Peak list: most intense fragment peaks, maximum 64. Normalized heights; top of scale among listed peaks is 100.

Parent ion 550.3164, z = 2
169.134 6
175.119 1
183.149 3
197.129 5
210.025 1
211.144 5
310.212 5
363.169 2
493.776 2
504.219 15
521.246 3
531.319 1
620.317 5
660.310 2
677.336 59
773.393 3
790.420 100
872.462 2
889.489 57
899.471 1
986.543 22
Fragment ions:
mz,ion
175.119,y1 +R
521.246,y3 +W[Dioxidation]Q
620.317,y4 +V
677.336,y5 +G
790.420,y6 +L
889.489,y7 +V
986.543,y8 +P
493.776,y8(2+)
211.144,b2 +LP
310.212,b3 +V
504.219,y3-NH3
660.310,y5-NH3
773.393,y6-NH3
872.462,y7-NH3
183.149,a2
169.134,int(PV-CO)
197.129,int(PV)
Peptide matches: {"LPVLGVW[Dioxidation]QR": "90%"}
Formula: C51H82N14O13 | Theoretical neutral mass: 1098.6186 Da | Bond coverage: 7 of 8 | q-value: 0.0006 | Protein: Glycoside hydrolase (CHLRE_03g171050v5, A0A2K3DX29) | Residues: 284-292 | Protein's organism: Chlamydomonas reinhardtii | Order not shown by the fragments: W7-Q8

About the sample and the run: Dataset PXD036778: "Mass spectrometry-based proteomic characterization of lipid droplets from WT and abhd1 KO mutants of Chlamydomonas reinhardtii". The sample derives from Chlamydomonas reinhardtii. Lipid droplets were isolated from nitrogen-starved Chlamydomonas reinhardtii wild type and two abhd1 insertional knockout mutants. Label-free proteomics compares the LD protein composition between the mutants and wild type, with three replicates each. Sample conditions: material: isolated lipid droplets; treatment: nitrogen starvation; genotype: wild type. Protease used: trypsin. Instrument = Q Exactive HF.